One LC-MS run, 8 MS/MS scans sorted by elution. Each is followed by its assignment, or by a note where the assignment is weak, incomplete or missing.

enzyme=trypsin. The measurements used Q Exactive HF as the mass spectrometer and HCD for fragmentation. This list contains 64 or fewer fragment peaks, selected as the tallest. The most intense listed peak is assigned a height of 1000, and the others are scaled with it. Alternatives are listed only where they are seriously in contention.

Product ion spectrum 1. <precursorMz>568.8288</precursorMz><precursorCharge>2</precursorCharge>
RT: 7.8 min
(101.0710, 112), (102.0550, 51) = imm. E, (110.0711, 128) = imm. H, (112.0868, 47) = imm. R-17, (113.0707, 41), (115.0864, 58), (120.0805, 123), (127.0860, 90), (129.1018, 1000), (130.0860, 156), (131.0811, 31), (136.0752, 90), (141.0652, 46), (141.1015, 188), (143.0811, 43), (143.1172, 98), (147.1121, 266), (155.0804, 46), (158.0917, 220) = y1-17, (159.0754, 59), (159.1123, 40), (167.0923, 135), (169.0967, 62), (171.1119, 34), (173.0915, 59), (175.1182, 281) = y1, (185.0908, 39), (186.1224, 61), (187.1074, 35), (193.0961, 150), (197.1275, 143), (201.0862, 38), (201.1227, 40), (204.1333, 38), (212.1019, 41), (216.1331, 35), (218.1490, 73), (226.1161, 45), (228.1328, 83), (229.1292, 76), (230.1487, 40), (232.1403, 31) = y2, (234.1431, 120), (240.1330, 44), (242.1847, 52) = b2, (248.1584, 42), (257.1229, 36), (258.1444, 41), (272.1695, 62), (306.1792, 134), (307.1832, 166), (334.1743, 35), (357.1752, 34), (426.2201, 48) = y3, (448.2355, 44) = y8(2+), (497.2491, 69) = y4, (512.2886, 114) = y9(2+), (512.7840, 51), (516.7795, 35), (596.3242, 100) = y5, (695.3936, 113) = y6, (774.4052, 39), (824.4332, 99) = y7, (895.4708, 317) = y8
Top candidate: IKAEVVAH[Carbamidomethyl]GR, probability 90%

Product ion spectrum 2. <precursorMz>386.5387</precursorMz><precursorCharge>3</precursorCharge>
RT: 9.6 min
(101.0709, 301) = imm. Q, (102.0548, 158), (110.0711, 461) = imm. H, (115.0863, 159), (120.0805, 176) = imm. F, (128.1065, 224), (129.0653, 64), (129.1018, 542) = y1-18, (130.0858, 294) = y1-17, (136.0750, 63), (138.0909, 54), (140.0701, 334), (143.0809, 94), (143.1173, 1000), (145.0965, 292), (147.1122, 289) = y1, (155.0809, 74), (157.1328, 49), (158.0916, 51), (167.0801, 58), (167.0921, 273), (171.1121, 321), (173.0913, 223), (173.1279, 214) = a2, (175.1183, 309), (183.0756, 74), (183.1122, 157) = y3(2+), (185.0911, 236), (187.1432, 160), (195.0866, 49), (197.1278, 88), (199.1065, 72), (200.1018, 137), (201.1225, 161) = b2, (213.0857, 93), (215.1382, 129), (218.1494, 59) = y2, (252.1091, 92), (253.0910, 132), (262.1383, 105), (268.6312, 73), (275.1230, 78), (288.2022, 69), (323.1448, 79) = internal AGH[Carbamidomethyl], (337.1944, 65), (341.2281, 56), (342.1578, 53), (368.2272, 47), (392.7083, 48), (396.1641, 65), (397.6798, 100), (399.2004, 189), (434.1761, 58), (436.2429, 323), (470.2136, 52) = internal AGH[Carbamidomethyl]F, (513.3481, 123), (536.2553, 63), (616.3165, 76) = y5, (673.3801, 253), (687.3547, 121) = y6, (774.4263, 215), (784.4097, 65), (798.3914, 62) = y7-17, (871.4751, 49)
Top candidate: VTAAQAGH[Carbamidomethyl]FAK, probability 65%; else something unlisted, probability 35%

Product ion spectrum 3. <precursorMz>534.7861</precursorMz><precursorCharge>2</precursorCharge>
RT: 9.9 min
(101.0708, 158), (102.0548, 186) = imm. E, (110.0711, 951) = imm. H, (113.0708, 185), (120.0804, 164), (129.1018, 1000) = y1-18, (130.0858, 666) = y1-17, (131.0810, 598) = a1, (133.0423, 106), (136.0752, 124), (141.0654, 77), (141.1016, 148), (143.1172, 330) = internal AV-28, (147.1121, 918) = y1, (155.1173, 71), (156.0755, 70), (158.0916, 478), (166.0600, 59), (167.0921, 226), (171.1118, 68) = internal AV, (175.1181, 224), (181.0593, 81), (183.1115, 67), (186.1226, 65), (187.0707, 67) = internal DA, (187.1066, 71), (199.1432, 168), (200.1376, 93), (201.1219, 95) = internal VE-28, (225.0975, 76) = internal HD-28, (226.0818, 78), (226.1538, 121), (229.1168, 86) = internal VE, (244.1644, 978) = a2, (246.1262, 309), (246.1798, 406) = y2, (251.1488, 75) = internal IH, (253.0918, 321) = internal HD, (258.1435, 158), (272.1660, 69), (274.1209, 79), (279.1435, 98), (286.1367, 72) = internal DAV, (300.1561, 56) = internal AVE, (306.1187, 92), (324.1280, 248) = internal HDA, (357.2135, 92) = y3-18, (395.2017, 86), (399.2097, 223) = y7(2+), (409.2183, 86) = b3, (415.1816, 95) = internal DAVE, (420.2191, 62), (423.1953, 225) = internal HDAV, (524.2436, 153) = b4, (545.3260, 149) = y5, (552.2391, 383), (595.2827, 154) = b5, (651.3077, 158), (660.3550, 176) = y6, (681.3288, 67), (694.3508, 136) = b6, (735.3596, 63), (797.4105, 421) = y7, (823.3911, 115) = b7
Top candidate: [Carbamidomethyl]-TIHDAVEVK, probability 65%; else something unlisted, probability 35%

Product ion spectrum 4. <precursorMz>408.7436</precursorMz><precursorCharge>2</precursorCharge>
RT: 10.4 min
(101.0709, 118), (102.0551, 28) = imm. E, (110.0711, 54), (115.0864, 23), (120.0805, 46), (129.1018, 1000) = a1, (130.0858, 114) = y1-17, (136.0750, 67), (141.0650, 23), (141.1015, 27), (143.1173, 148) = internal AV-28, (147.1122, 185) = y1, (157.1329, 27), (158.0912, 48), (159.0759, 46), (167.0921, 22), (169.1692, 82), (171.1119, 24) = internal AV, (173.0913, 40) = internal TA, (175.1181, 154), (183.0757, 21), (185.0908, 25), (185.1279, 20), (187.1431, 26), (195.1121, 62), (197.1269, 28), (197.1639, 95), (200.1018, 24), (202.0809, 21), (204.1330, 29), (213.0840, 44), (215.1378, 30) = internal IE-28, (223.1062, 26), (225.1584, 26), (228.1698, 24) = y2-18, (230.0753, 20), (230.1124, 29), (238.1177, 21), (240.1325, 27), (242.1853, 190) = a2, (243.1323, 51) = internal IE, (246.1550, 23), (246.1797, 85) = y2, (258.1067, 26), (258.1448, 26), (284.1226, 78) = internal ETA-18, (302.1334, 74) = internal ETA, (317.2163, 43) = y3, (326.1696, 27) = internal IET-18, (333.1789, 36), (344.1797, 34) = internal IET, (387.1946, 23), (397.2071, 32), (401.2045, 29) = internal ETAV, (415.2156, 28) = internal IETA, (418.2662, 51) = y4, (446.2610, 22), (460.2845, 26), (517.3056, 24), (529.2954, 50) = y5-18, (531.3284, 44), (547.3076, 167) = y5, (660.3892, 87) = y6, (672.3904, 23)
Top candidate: [Carbamidomethyl]-VIETAVK, probability 90%

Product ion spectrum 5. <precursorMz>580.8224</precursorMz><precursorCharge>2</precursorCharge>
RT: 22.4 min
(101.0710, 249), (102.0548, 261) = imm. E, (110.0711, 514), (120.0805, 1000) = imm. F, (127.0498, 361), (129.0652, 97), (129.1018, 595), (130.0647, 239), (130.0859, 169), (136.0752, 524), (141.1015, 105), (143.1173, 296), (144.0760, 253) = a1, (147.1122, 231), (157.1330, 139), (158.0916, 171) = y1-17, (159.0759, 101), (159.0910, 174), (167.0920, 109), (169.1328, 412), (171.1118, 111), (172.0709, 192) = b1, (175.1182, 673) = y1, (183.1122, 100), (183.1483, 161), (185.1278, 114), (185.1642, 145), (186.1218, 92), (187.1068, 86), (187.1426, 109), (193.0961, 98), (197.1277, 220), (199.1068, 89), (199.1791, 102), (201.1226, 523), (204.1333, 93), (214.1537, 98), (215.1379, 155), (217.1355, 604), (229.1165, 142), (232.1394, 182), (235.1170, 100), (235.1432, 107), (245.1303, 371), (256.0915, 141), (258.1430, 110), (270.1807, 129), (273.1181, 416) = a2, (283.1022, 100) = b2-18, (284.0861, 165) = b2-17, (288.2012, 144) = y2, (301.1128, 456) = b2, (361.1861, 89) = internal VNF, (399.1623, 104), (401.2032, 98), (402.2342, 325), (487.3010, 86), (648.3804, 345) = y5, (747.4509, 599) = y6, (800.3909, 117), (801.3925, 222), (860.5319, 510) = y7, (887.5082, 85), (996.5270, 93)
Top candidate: [Carbamidomethyl]-NEIVNFVLR, probability 70%; else NE[Carbamidomethyl]IVNFVLR, probability 10%; else something unlisted, probability 20%
Positional isomers that this scan does not fully resolve.

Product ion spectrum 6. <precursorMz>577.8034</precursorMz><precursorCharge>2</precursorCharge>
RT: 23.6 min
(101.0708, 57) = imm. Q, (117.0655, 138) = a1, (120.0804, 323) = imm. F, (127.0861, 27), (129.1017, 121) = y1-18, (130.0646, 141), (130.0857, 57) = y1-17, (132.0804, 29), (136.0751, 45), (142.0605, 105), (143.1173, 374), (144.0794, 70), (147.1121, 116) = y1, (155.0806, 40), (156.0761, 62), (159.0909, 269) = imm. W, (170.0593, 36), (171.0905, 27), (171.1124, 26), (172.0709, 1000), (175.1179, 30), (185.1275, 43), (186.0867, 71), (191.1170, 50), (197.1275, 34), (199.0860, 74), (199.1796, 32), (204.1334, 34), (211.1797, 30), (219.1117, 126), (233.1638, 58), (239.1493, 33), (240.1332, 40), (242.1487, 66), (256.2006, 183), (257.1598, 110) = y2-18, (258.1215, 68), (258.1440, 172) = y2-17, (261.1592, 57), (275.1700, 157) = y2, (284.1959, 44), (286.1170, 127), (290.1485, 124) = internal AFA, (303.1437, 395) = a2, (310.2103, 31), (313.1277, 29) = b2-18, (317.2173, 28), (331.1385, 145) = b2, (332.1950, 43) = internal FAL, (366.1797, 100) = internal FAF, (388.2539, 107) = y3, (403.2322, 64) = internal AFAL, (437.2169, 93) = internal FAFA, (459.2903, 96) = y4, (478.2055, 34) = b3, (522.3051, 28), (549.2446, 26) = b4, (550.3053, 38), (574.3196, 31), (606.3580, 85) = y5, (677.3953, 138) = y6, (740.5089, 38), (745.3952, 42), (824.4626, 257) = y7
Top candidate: [Carbamidomethyl]-SWFAFALQK, probability 70%; else something unlisted, probability 30%

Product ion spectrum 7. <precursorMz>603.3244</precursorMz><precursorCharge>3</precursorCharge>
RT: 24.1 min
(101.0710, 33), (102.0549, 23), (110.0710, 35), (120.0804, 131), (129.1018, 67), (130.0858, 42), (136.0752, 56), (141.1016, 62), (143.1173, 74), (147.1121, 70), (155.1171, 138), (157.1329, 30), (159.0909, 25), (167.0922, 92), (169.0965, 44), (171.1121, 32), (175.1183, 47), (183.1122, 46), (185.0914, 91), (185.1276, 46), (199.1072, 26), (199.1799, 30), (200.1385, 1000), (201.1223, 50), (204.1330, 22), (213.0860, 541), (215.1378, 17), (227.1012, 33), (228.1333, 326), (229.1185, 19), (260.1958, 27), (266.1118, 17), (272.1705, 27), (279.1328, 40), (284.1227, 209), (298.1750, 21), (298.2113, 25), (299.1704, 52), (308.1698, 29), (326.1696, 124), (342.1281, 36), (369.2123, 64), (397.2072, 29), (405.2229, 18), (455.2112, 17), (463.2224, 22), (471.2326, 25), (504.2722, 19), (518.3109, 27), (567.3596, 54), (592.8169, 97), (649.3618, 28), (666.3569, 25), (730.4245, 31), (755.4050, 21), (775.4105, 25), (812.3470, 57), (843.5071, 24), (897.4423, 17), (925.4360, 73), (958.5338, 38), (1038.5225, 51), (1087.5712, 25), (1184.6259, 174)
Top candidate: no reliable match

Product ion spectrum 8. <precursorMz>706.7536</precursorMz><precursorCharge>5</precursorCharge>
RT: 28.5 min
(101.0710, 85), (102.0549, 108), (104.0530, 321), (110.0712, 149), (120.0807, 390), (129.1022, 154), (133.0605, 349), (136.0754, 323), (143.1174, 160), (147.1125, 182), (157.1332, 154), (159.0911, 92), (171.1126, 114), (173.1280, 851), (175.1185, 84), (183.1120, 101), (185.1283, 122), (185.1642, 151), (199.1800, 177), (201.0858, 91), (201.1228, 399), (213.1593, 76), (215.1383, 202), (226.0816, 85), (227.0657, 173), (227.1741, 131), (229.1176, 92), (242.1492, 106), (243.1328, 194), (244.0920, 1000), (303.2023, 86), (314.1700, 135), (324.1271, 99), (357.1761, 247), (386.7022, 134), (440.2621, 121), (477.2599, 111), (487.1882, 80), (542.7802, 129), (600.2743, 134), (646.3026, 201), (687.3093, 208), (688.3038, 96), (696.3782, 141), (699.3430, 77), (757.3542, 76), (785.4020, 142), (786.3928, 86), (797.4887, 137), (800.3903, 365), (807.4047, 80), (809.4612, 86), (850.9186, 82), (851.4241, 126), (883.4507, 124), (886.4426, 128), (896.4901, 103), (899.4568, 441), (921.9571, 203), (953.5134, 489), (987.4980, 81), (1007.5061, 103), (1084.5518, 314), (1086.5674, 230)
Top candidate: none found